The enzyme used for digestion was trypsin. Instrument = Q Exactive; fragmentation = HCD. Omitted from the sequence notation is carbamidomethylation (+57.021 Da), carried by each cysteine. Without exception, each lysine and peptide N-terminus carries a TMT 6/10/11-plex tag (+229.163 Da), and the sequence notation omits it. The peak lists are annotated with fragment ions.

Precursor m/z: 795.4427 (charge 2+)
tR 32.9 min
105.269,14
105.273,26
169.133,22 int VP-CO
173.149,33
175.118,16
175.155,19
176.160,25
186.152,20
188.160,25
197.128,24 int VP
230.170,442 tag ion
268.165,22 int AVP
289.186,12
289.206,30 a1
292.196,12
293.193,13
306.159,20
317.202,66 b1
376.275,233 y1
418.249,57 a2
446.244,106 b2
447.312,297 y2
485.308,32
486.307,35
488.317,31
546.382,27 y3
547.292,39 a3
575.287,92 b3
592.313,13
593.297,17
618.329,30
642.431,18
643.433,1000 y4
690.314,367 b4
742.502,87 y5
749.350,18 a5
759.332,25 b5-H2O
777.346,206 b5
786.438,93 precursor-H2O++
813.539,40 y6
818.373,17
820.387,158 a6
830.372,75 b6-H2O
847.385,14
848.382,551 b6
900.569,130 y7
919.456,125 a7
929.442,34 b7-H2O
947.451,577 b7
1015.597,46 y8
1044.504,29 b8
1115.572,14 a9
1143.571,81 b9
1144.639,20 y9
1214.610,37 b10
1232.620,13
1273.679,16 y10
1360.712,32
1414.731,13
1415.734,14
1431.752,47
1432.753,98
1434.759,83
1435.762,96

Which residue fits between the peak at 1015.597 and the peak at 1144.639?
The difference is 129.042, which corresponds to glutamate (E), residue mass 129.043.

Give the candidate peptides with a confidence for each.
  SEEDSAVPVAK (0.99)

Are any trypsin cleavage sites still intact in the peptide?
Zero missed sites.

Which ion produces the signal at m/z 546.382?
For m/z 546.382, the assignment is y3: the last 3 residues (VAK), charge 1+.